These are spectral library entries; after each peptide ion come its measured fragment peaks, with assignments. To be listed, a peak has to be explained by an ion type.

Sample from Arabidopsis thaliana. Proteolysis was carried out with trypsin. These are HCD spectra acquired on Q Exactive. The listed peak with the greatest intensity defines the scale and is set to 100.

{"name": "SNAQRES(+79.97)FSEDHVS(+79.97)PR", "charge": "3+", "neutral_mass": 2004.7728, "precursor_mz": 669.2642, "msms": [[636.606, 100, "precursor-H3PO4 3+"], [272.172, 57, "y2"], [818.822, 26, "b14-H3PO4 2+"], [202.082, 7, "b2"], [440.261, 6, "y4-H3PO4"], [663.261, 6, "precursor-H2O 3+"], [338.152, 5, "y5 2+"], [1233.513, 4, "b11-H3PO4"], [755.341, 4, "b7-H3PO4"], [853.863, 4, "y14-H3PO4 2+"], [685.787, 4, "b12-H3PO4 2+"], [439.170, 3, "y3"], [289.164, 3, "y5-H3PO4 2+"], [175.119, 2, "y1"], [577.237, 2, "y9 2+"], [692.349, 2, "y6-H3PO4"], [341.194, 2, "y3-H3PO4"], [395.666, 2, "y6 2+"], [902.414, 2, "b8-H3PO4"], [273.119, 2, "b3"], [577.320, 2, "y5-H3PO4"], [1118.484, 2, "b10-H3PO4"], [617.261, 2, "b11-H3PO4 2+"], [1331.496, 2, "b11"], [902.858, 2, "y14 2+"], [346.678, 2, "y6-H3PO4 2+"], [784.318, 2, "b13 2+"], [790.331, 2, "y6"], [734.780, 2, "b12 2+"], [185.056, 2, "b2-NH3"], [538.239, 1, "y4"], [255.146, 1, "y2-NH3"], [675.301, 1, "y5"], [867.811, 1, "b14 2+"]]}
Reliability: 0.95

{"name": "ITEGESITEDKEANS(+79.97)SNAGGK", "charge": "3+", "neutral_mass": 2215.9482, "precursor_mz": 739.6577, "msms": [[1001.915, 100, "y19 2+"], [215.139, 85, "b2"], [187.144, 84, "a2"], [1052.440, 77, "y20 2+"], [937.394, 75, "y18 2+"], [952.927, 57, "y19-H3PO4 2+"], [1003.446, 48, "y20-H3PO4 2+"], [993.409, 48, "y19-NH3 2+"], [844.362, 43, "y16 2+"], [744.303, 41, "y14 2+"], [888.406, 38, "y18-H3PO4 2+"], [197.128, 36, "b2-H2O"], [992.909, 34, "y19-H2O 2+"], [695.317, 26, "y14-H3PO4 2+"], [795.374, 25, "y16-H3PO4 2+"], [733.656, 25, "precursor-H2O 3+"], [326.171, 21, "b3-H2O"], [261.156, 20, "y3"], [706.996, 19, "precursor-H3PO4 3+"], [701.961, 19, "y20 3+"], [231.098, 17, "int TE"], [716.333, 15, "y8-H3PO4"], [203.102, 14, "int TE-CO"], [801.343, 13, "y15 2+ isotope"], [787.368, 12, "y9-H3PO4"], [332.193, 12, "y4"], [533.266, 11, "y6"], [800.847, 11, "y15 2+"], [1142.487, 11, "y11"], [288.119, 10, "int TEG"], [1389.618, 10, "y14-H3PO4"], [417.162, 10, "int TEGE"], [859.899, 9, "y17-H3PO4 2+"], [885.346, 9, "y9"], [916.417, 8, "y10-H3PO4"], [204.135, 8, "y2"], [316.114, 8, "int EGE"], [693.779, 8, "y13 2+"], [751.857, 7, "y15-H3PO4 2+"], [1257.513, 7, "y12"], [928.888, 7, "y18-NH3 2+"], [617.276, 7, "b6"], [1014.392, 7, "y10"], [1487.607, 7, "y14"], [530.247, 7, "b5"]]}
Reliability: 0.90
Other contenders: ITEGESITEDKEANSS(+79.97)NAGGK - 0.10

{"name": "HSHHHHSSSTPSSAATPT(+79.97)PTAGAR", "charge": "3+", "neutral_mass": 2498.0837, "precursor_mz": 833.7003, "msms": [[572.315, 100, "y6"], [752.405, 75, "y8-H3PO4"], [850.382, 70, "y8"], [827.698, 65, "precursor-H2O 3+"], [801.043, 55, "precursor-H3PO4 3+"], [816.356, 53, "b16-H2O 2+"], [774.838, 50, "b15 2+"], [559.237, 46, "b10-H2O 2+"], [825.362, 42, "b16 2+"], [425.694, 35, "y8 2+"], [739.319, 33, "b14 2+"], [225.098, 29, "b2"], [1364.620, 27, "y14"], [730.314, 27, "b14-H2O 2+"], [915.407, 27, "b18-H3PO4 2+"], [1117.466, 26, "b10-H2O"], [568.242, 26, "b10 2+"], [951.429, 25, "y9"], [1022.467, 20, "y10"], [1266.644, 18, "y14-H3PO4"], [636.275, 18, "b5"], [694.795, 18, "b13-H2O 2+"], [682.814, 17, "y14 2+"], [924.491, 17, "y10-H3PO4"], [853.454, 16, "y9-H3PO4"], [1135.480, 13, "b10"], [499.215, 12, "b4"], [651.279, 12, "b12-H2O 2+"], [773.333, 10, "b6"], [303.178, 10, "y3"], [765.834, 10, "b15-H2O 2+"], [387.171, 10, "b6 2+"], [1093.503, 9, "y11"], [703.801, 9, "b13 2+"], [430.686, 9, "b7 2+"], [1631.702, 9, "b16-H2O"], [374.215, 9, "y4"], [376.706, 9, "y8-H3PO4 2+"], [1180.536, 9, "y12"], [660.285, 8, "b12 2+"], [655.352, 8, "y7-H3PO4"], [508.713, 8, "b9-H2O 2+"], [476.218, 7, "y9 2+"], [474.202, 7, "b8 2+"], [673.809, 7, "y14-H2O 2+"], [1138.000, 7, "y22 2+"], [1004.455, 7, "y10-H2O"], [373.173, 7, "int SSTP"], [465.197, 7, "b8-H2O 2+"], [517.718, 7, "b9 2+"]]}
Reliability: 0.99

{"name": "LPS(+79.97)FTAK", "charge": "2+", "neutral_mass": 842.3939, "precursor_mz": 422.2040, "msms": [[365.662, 100, "y6 2+"], [632.340, 66, "y6-H3PO4"], [730.317, 13, "y6"], [535.287, 12, "y5-H3PO4"], [129.102, 8, "y1-H2O"], [147.113, 8, "y1"], [633.264, 8, "y5"], [373.215, 6, "precursor-H3PO4 2+"], [316.674, 6, "y6-H3PO4 2+"], [211.144, 5, "b2"], [183.149, 5, "a2"], [130.086, 5, "y1-NH3"], [356.657, 4, "y6-H2O 2+"], [218.150, 3, "y2"], [466.265, 3, "y4"], [319.198, 2, "y3"], [413.199, 2, "precursor-H2O 2+"], [608.248, 1, "b5-H2O"], [265.058, 1, "int PS(+79.97)"]]}
Reliability: 0.99